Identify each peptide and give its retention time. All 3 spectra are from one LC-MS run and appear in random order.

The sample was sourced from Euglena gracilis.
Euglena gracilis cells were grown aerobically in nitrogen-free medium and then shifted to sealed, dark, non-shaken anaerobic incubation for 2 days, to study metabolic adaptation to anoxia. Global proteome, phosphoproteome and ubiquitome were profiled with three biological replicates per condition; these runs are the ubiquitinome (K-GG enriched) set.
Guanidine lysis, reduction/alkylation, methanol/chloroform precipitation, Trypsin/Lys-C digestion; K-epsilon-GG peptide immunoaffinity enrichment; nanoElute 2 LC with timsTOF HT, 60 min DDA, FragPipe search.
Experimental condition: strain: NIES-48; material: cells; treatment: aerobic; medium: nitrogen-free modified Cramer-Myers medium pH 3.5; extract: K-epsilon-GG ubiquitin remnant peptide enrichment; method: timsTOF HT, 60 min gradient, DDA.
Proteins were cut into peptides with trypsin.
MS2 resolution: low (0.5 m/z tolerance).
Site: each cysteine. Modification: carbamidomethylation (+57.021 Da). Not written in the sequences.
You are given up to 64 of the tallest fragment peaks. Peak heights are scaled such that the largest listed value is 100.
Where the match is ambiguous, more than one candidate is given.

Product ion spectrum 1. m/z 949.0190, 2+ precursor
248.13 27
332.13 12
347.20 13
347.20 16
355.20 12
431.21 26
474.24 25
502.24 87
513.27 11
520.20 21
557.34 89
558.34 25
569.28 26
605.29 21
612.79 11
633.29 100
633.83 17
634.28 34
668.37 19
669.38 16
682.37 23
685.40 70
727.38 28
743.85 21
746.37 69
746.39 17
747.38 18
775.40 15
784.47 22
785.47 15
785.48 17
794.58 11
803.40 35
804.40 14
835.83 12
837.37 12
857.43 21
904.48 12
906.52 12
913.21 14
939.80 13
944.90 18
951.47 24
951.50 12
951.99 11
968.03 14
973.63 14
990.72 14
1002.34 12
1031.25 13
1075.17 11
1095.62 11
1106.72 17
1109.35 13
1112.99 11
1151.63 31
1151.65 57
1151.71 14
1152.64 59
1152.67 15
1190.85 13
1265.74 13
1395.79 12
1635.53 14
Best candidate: LAM(ox)VAMLGFYVQPLVTK, probability 99%
Annotated peaks:
248.13 27 y2
332.13 12 b3
347.20 13 ?
347.20 16 y3
355.20 12 ?
431.21 26 b4
474.24 25 a5 or y8^2
502.24 87 b5
513.27 11 ?
520.20 21 ?
557.34 89 y5
558.34 25 y5 13C
569.28 26 ?
605.29 21 a6
612.79 11 ?
633.29 100 b6
633.83 17 ?
634.28 34 ?
668.37 19 y6-NH3
669.38 16 ?
682.37 23 ?
685.40 70 y6
727.38 28 ?
743.85 21 ?
746.37 69 b7
746.39 17 ?
747.38 18 ?
775.40 15 a8
784.47 22 y7
785.47 15 ?
785.48 17 ?
794.58 11 ?
803.40 35 b8
804.40 14 b8 13C
835.83 12 ?
837.37 12 ?
857.43 21 ?
904.48 12 ?
906.52 12 ?
913.21 14 ?
939.80 13 precursor-H2O^2
944.90 18 ?
951.47 24 ?
951.50 12 ?
951.99 11 ?
968.03 14 ?
973.63 14 ?
990.72 14 ?
1002.34 12 ?
1031.25 13 ?
1075.17 11 ?
1095.62 11 ?
1106.72 17 ?
1109.35 13 ?
1112.99 11 ?
1151.63 31 ?
1151.65 57 y10
1151.71 14 ?
1152.64 59 ?
1152.67 15 ?
1190.85 13 ?
1265.74 13 ?
1395.79 12 y12
1635.53 14 ?
tR = 53.5 min

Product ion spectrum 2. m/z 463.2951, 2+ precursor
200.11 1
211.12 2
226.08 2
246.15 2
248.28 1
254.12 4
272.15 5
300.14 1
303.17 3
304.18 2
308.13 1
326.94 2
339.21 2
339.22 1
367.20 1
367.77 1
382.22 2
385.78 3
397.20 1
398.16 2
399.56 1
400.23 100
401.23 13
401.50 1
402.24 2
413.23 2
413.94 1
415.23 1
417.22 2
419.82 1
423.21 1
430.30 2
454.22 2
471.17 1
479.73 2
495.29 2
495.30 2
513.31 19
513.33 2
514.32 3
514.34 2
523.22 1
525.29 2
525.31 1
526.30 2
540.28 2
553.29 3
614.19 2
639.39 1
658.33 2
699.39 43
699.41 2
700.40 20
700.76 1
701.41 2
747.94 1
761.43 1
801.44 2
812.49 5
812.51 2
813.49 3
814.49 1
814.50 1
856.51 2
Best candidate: LLWIPGVK, probability 99%
Annotated peaks:
200.11 1 ?
211.12 2 ?
226.08 2 ?
246.15 2 y2
248.28 1 ?
254.12 4 ?
272.15 5 ?
300.14 1 ?
303.17 3 y3
304.18 2 ?
308.13 1 ?
326.94 2 ?
339.21 2 ?
339.22 1 ?
367.20 1 ?
367.77 1 ?
382.22 2 ?
385.78 3 ?
397.20 1 ?
398.16 2 ?
399.56 1 ?
400.23 100 y4
401.23 13 y4 13C
401.50 1 ?
402.24 2 ?
413.23 2 b3
413.94 1 ?
415.23 1 ?
417.22 2 ?
419.82 1 ?
423.21 1 ?
430.30 2 ?
454.22 2 ?
471.17 1 ?
479.73 2 ?
495.29 2 ?
495.30 2 y5-H2O
513.31 19 y5
513.33 2 ?
514.32 3 ?
514.34 2 ?
523.22 1 ?
525.29 2 ?
525.31 1 ?
526.30 2 b4
540.28 2 ?
553.29 3 ?
614.19 2 ?
639.39 1 ?
658.33 2 ?
699.39 43 y6
699.41 2 ?
700.40 20 ?
700.76 1 ?
701.41 2 ?
747.94 1 ?
761.43 1 ?
801.44 2 ?
812.49 5 y7
812.51 2 ?
813.49 3 ?
814.49 1 ?
814.50 1 ?
856.51 2 ?
tR = 45.3 min

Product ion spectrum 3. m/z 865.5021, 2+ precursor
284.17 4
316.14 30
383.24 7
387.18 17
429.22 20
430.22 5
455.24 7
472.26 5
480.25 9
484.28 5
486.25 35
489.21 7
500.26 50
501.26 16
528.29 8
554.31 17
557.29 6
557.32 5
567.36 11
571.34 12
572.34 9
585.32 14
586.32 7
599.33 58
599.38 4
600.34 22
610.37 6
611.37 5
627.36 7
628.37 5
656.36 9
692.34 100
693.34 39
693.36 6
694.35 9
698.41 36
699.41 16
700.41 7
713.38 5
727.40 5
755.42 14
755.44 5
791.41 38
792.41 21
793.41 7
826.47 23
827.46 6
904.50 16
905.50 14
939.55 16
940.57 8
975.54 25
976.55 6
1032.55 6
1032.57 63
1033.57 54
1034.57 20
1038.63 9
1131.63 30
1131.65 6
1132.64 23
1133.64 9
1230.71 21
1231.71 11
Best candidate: LAMLAVVGALVPDYLGK, probability 99%
Annotated peaks:
284.17 4 ?
316.14 30 b3
383.24 7 ?
387.18 17 ?
429.22 20 b4
430.22 5 b4 13C
455.24 7 ?
472.26 5 a5
480.25 9 y4
484.28 5 ?
486.25 35 ?
489.21 7 ?
500.26 50 b5
501.26 16 b5 13C
528.29 8 ?
554.31 17 ?
557.29 6 y11-H2O^2
557.32 5 ?
567.36 11 ?
571.34 12 a6
572.34 9 ?
585.32 14 ?
586.32 7 ?
599.33 58 b6
599.38 4 ?
600.34 22 ?
610.37 6 ?
611.37 5 ?
627.36 7 ?
628.37 5 ?
656.36 9 ?
692.34 100 y6
693.34 39 y6 13C
693.36 6 ?
694.35 9 ?
698.41 36 b7
699.41 16 b7 13C
700.41 7 ?
713.38 5 ?
727.40 5 a8
755.42 14 b8
755.44 5 ?
791.41 38 y7
792.41 21 y7 13C
793.41 7 ?
826.47 23 b9
827.46 6 b9 13C
904.50 16 y8
905.50 14 ?
939.55 16 b10
940.57 8 b10 13C
975.54 25 y9
976.55 6 y9 13C
1032.55 6 ?
1032.57 63 y10
1033.57 54 ?
1034.57 20 ?
1038.63 9 b11
1131.63 30 y11
1131.65 6 ?
1132.64 23 ?
1133.64 9 ?
1230.71 21 y12
1231.71 11 y12 13C
tR = 59.6 min